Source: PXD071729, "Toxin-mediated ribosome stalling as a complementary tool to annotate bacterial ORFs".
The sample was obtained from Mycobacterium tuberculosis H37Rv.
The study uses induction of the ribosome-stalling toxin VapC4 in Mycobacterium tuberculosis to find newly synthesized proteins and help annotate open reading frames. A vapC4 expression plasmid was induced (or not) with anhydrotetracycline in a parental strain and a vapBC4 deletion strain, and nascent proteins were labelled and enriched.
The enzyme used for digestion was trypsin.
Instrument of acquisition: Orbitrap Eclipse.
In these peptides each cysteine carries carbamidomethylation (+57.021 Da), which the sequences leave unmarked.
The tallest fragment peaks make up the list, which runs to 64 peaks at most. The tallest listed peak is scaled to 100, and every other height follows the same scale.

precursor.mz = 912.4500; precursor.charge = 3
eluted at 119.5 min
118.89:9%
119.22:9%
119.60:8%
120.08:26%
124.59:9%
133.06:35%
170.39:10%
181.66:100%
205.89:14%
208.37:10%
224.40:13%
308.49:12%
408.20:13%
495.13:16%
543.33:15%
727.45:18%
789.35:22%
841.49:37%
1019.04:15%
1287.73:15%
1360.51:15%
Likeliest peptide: SIAEVCELSIADCADFLNALTLGPR (60%)
Annotation: 120.08 (imm. F); 543.33 (y5); 727.45 (y7); 789.35 (b7); 841.49 (y8)